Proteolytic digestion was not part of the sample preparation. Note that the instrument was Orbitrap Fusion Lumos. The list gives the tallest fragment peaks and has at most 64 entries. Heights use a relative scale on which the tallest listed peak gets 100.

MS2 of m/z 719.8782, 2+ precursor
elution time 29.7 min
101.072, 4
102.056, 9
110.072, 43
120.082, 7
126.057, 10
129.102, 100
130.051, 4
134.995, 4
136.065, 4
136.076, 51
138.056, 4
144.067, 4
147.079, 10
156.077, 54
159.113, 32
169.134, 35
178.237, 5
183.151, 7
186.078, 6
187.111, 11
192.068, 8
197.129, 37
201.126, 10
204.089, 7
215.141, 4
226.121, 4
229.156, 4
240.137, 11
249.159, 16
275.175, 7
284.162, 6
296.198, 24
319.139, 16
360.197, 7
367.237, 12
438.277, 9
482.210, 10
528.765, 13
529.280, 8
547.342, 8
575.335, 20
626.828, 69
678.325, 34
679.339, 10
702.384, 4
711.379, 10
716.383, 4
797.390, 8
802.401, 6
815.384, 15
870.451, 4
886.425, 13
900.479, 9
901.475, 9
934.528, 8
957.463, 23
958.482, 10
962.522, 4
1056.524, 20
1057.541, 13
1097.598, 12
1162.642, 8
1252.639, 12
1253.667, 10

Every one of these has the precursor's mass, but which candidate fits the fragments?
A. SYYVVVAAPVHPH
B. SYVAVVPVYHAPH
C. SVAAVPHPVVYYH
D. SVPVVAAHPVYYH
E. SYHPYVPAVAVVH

Option D. The b and y ions that match come to 2 for A, 1 for B, 6 for C, 13 for D and 1 for E.

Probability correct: 0.99
Peak annotations: 110.07: Imm-H, 136.08: Imm-Y, 156.08: y1, 159.11: a2, 169.13: int VP-CO, 187.11: b2, 197.13: int VP, 284.16: b3, 296.20: int VPV, 319.14: y2, 367.24: int PVVA, 482.21: y3, 528.77: y9 2+, 626.83: y11 2+, 678.33: y5, 815.38: y6, 886.43: y7, 957.46: y8, 1056.52: y9, 1252.64: y11